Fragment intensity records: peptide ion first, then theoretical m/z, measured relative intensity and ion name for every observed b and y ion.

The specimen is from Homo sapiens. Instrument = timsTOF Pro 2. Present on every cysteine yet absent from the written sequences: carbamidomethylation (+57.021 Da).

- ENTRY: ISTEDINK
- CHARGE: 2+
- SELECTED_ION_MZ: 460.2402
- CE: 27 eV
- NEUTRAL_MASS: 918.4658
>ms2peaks
201.1234 / 27 [b2]
261.1557 / 44 [y2]
374.2398 / 32 [y3]
489.2667 / 26 [y4]
546.2406 / 29 [b5]
659.3246 / 25 [b6]
719.3570 / 76 [y6]
806.3890 / 100 [y7]
$$$$

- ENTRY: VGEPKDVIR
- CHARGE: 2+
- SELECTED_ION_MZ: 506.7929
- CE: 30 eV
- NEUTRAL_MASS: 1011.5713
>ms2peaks
387.2714 / 49 [y3]
502.2984 / 60 [y4]
626.3144 / 44 [b6]
630.3933 / 71 [y5]
725.3828 / 65 [b7]
727.4461 / 100 [y6]
838.4669 / 12 [b8]
856.4887 / 67 [y7]
913.5101 / 24 [y8]
$$$$

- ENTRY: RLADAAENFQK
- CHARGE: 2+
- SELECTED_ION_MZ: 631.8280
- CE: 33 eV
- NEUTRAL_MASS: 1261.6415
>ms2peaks
275.1714 / 31 [y2]
422.2398 / 45 [y3]
456.2565 / 66 [b4]
527.2936 / 72 [b5]
598.3307 / 42 [b6]
665.3253 / 65 [y5]
727.3734 / 43 [b7]
807.3995 / 40 [y7]
841.4163 / 100 [b8]
988.4847 / 11 [b9]
1116.5432 / 57 [b10]
$$$$

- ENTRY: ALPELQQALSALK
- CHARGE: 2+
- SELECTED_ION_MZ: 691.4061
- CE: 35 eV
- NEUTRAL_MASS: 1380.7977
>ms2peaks
260.1969 / 33 [y2]
331.2340 / 30 [y3]
411.2238 / 48 [b4]
418.2660 / 28 [y4]
524.3079 / 39 [b5]
531.3501 / 37 [y5]
602.3872 / 40 [y6]
652.3665 / 7 [b6]
730.4457 / 100 [y7]
780.4250 / 37 [b7]
851.4622 / 29 [b8]
858.5043 / 36 [y8]
964.5462 / 31 [b9]
971.5884 / 27 [y9]
1051.5782 / 23 [b10]
1100.6310 / 45 [y10]
1122.6154 / 21 [b11]
1197.6837 / 35 [y11]
$$$$

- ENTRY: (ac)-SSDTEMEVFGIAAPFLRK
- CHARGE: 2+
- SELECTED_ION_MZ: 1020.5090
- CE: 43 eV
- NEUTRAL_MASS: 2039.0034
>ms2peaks
433.1565 / 35 [b4]
562.1991 / 100 [b5]
660.4191 / 49 [y5]
693.2396 / 83 [b6]
731.4563 / 76 [y6]
802.4934 / 73 [y7]
822.2822 / 82 [b7]
921.3506 / 94 [b8]
972.5989 / 65 [y9]
1119.6674 / 13 [y10]
1125.4404 / 54 [b10]
1238.5245 / 86 [b11]
1309.5616 / 53 [b12]
1347.7783 / 32 [y12]
$$$$

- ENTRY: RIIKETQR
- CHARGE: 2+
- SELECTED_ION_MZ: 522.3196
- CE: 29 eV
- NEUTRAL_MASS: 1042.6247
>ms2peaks
404.2252 / 76 [y3]
533.2678 / 59 [y4]
640.4141 / 36 [b5]
661.3628 / 53 [y5]
741.4617 / 50 [b6]
774.4468 / 47 [y6]
869.5203 / 100 [b7]
887.5309 / 36 [y7]
$$$$

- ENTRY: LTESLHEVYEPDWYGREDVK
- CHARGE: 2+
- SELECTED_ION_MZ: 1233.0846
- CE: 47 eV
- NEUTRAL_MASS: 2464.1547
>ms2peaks
810.3992 / 51 [b7]
909.4677 / 100 [b8]
1167.5430 / 41 [y9]
1201.5735 / 74 [b10]
1556.7017 / 18 [y12]
$$$$

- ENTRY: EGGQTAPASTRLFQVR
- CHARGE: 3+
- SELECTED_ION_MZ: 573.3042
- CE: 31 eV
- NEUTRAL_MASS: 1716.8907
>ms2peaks
372.1514 / 3 [b4]
460.2773 / 5 [y7++]
473.1991 / 1 [b5]
503.7932 / 4 [y8++]
539.3118 / 6 [y9++]
544.2361 / 3 [b6]
549.3143 / 3 [y4]
587.8382 / 100 [y10++]
623.3568 / 56 [y11++]
662.3984 / 6 [y5]
673.8806 / 63 [y12++]
712.3260 / 1 [b8]
737.9099 / 14 [y13++]
766.4206 / 13 [y14++]
794.9313 / 8 [y15++]
1006.5792 / 3 [y8]
1174.6691 / 2 [y10]
$$$$

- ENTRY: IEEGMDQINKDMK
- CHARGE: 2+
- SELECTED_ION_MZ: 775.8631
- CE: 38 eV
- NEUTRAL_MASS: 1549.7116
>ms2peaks
243.1339 / 94 [b2]
278.1533 / 37 [y2]
372.1765 / 38 [b3]
393.1802 / 28 [y3]
429.1980 / 74 [b4]
521.2752 / 52 [y4]
560.2385 / 36 [b5]
635.3181 / 84 [y5]
675.2654 / 100 [b6]
748.4022 / 49 [y6]
803.3240 / 60 [b7]
876.4608 / 58 [y7]
916.4081 / 11 [b8]
991.4877 / 25 [y8]
1030.4509 / 50 [b9]
1122.5282 / 70 [y9]
1158.5459 / 36 [b10]
1179.5497 / 42 [y10]
1273.5729 / 45 [b11]
1308.5923 / 34 [y11]
1404.6134 / 48 [b12]
$$$$

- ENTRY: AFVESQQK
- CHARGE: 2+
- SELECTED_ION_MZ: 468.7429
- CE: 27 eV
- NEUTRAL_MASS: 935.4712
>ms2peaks
219.1128 / 23 [b2]
275.1714 / 22 [y2]
318.1812 / 22 [b3]
490.2620 / 39 [y4]
619.3046 / 100 [y5]
718.3730 / 83 [y6]
865.4414 / 34 [y7]
$$$$

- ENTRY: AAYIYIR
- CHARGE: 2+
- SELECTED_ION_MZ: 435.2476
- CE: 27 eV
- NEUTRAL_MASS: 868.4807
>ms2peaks
288.2030 / 17 [y2]
451.2664 / 100 [y3]
564.3504 / 75 [y4]
727.4138 / 57 [y5]
798.4509 / 24 [y6]
$$$$

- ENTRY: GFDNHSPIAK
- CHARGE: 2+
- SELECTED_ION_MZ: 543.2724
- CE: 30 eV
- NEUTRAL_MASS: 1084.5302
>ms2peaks
218.1499 / 50 [y2]
320.1241 / 6 [b3]
428.2867 / 100 [y4]
515.3188 / 75 [y5]
571.2260 / 24 [b5]
652.3777 / 48 [y6]
658.2579 / 27 [b6]
755.3107 / 41 [b7]
766.4206 / 27 [y7]
868.3948 / 44 [b8]
881.4476 / 29 [y8]
939.4319 / 36 [b9]
$$$$

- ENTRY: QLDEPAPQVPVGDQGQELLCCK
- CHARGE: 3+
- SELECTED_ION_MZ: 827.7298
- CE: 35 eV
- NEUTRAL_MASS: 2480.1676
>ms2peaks
242.1499 / 39 [b2]
822.3848 / 100 [y6]
949.9586 / 36 [y17++]
950.4434 / 34 [y7]
1120.5198 / 99 [y20++]
1135.5234 / 30 [y9]
1177.0618 / 48 [y21++]
1406.6403 / 39 [y12]
$$$$

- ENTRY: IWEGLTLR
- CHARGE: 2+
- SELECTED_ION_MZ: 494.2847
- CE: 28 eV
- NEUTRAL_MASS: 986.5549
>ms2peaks
300.1707 / 9 [b2]
389.2507 / 8 [y3]
429.2133 / 8 [b3]
486.2347 / 4 [b4]
502.3347 / 6 [y4]
559.3562 / 30 [y5]
688.3988 / 100 [y6]
700.3665 / 1 [b6]
874.4781 / 20 [y7]
$$$$